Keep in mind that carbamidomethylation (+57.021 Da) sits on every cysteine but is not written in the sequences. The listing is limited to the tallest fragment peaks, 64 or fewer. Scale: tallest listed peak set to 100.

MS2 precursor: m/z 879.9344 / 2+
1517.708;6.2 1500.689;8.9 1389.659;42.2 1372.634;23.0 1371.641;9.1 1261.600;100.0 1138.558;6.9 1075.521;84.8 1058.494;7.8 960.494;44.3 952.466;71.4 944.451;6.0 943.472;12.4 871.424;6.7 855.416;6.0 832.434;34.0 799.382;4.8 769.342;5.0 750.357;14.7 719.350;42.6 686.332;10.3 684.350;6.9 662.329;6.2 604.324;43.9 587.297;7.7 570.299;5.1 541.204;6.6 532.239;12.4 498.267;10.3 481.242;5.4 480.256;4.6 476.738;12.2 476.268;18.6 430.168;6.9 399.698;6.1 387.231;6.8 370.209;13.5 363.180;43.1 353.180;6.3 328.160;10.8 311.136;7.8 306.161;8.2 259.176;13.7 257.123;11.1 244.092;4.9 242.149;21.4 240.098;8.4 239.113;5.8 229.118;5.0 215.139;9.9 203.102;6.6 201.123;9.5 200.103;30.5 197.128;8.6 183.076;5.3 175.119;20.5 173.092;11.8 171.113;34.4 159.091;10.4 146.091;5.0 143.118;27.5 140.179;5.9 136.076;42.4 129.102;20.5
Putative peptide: GLAQQWDQLDQLGMR
Confidence: almost certain, 99%
PTMs: none; Calculated monoisotopic mass: 1757.8519 Da; Explained intensity: 72%; Bonds covered: 13 of 14; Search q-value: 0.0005; Species: Homo sapiens; Cleavage: one end was not made by the enzyme; Order not fixed by the main ion series: G1-L2
Peak assignments:
1517.708;6.2[y12] 1500.689;8.9[y12-NH3] 1389.659;42.2[y11] 1372.634;23.0[y11-NH3] 1371.641;9.1[y11-H2O] 1261.600;100.0[y10] 1138.558;6.9[none] 1075.521;84.8[y9] 1058.494;7.8[y9-NH3] 960.494;44.3[y8] 952.466;71.4[none] 944.451;6.0[none] 943.472;12.4[y8-NH3] 871.424;6.7[p-NH3^2+] 855.416;6.0[none] 832.434;34.0[y7] 799.382;4.8[none] 769.342;5.0[none] 750.357;14.7[y12-H2O^2+] 719.350;42.6[y6] 686.332;10.3[y11-H2O^2+] 684.350;6.9[b6] 662.329;6.2[none] 604.324;43.9[y5] 587.297;7.7[y5-NH3] 570.299;5.1[none] 541.204;6.6[none] 532.239;12.4[none] 498.267;10.3[b5] 481.242;5.4[b5-NH3] 480.256;4.6[b5-H2O] 476.738;12.2[none] 476.268;18.6[y4] 430.168;6.9[none] 399.698;6.1[none] 387.231;6.8[none] 370.209;13.5[b4] 363.180;43.1[y3] 353.180;6.3[b4-NH3] 328.160;10.8[internal AQQ] 311.136;7.8[none] 306.161;8.2[y2] 259.176;13.7[none] 257.123;11.1[internal QQ] 244.092;4.9[internal DQ] 242.149;21.4[b3] 240.098;8.4[none] 239.113;5.8[none] 229.118;5.0[internal LD] 215.139;9.9[none] 203.102;6.6[none] 201.123;9.5[internal LD-CO] 200.103;30.5[internal AQ] 197.128;8.6[none] 183.076;5.3[none] 175.119;20.5[y1] 173.092;11.8[none] 171.113;34.4[b2] 159.091;10.4[W immonium] 146.091;5.0[none] 143.118;27.5[a2] 140.179;5.9[none] 136.076;42.4[none] 129.102;20.5[none]

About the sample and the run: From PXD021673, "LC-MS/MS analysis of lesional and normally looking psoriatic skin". Species sampled: Homo sapiens. Conditions of this sample: material: healthy skin; clinical group: healthy volunteer. Cleaved with trypsin. The measurements used Q Exactive as the mass spectrometer and HCD for fragmentation.